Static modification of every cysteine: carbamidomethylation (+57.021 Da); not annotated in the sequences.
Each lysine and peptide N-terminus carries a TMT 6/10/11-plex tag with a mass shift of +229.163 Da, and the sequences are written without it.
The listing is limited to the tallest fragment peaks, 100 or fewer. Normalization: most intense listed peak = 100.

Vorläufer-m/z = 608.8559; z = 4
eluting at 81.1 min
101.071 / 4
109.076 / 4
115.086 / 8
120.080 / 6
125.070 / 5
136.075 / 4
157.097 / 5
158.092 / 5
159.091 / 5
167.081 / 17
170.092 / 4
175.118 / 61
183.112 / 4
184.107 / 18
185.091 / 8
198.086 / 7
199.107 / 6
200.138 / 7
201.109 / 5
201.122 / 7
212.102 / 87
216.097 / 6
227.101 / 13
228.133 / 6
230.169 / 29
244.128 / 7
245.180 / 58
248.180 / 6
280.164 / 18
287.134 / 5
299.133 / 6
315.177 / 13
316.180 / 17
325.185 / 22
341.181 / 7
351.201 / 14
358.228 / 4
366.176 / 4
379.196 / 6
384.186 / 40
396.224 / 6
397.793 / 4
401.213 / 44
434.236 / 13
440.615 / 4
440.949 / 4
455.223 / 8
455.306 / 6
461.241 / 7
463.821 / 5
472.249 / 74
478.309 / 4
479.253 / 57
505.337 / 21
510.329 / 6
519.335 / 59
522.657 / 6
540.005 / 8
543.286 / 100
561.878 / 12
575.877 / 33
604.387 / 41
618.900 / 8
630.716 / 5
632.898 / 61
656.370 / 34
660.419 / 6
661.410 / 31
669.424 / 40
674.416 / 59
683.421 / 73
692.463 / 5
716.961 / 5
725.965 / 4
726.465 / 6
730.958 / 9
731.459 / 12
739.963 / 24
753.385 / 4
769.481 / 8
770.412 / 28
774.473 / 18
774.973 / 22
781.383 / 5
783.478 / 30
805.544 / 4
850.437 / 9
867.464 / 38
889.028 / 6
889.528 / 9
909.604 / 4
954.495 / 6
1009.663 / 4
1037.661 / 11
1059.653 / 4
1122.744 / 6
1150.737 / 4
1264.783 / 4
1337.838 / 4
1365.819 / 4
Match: LRPLLSQLGGTLSPNLAAPER - near certain
Molecular formula: C105[13C]4H187N30[15N]O31 | Calculated monoisotopic mass: 2431.4114 Da | Intensity explained: 73% | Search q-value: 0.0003 | From protein: Rho guanine nucleotide exchange factor 1 (Arhgef1, Q61210) | Position in protein: 893-913 | Protein's organism: Mus musculus | Precursor neutral mass: 2431.394 Da | Stretches of unproven order: L1-S6, P19-E20
Explained peaks:
101.07  imm. Q
157.10  SP-CO internal
158.09  y1-NH3
167.08  SP-H2O internal
175.12  y1
183.11  LS-H2O internal
184.11  PN-CO internal
185.09  SP internal
198.09  SQ-H2O internal
199.11  PE-CO internal
200.14  NL-CO internal
201.11  y3++
201.12  LS internal
212.10  PN internal
216.10  SQ internal
227.10  PE internal
228.13  NL internal
230.17  intact tag
287.13  y2-NH3
299.13  SPN internal
325.19  PNL internal
384.19  y3-NH3
396.22  PNLA internal
401.21  y3
434.24  y8++
455.22  y4-NH3
455.31  b6++
472.25  y4
510.33  b7-H2O++
519.34  b7++
543.29  y5
575.88  b8++
604.39  b9++
632.90  b10++
656.37  y6
674.42  b11-H2O++
683.42  b11++
692.46  b4-NH3
730.96  b12-H2O++
731.46  b12-H2O++ isotope
739.96  b12++
753.39  y7-NH3
770.41  y7
774.47  b13-H2O++
774.97  b13-H2O++ isotope
783.48  b13++
805.54  b5-NH3
850.44  y8-NH3
867.46  y8
889.03  b15++
889.53  b15++ isotope
909.60  b6
954.50  y9
1009.66  a7
1037.66  b7
1122.74  a8
1150.74  b8
1264.78  b10

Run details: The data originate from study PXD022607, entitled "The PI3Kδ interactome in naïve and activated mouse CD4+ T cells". Sample organism: Mus musculus. Experimental condition: material: CD4+ T cell blasts; extract: streptavidin affinity purification; mixed: p110δ-AviTag vs control pull-down, unstimulated vs TCR-stimulated. The protease here was trypsin. Instrument = Q Exactive Plus; fragmentation = HCD.